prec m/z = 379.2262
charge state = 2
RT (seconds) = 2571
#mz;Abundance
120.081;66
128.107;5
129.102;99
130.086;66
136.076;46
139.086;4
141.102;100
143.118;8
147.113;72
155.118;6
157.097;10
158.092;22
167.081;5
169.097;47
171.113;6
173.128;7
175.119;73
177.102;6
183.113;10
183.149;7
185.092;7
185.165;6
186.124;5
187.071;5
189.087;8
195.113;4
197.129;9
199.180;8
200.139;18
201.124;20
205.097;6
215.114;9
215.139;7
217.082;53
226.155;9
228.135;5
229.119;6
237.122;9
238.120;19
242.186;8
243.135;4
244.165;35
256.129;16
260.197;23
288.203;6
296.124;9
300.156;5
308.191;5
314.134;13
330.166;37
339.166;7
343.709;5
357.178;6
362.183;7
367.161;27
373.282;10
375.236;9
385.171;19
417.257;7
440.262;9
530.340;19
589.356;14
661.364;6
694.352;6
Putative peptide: PASEIIK
How sure: fair, 65%
Measured neutral mass: 756.438 Da
What each peak is:
- 129.102: y1-H2O
- 130.086: y1-NH3
- 141.102: a2
- 147.113: y1
- 169.097: b2
- 228.135: a3
- 238.120: b3-H2O
- 242.186: y2-H2O
- 256.129: b3
- 260.197: y2
- 330.166: int SEI
- 357.178: a4
- 367.161: b4-H2O
- 373.282: y3
- 385.171: b4
- 589.356: y5

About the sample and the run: Proteolysis was carried out with trypsin. The experiment used Q Exactive as its mass spectrometer.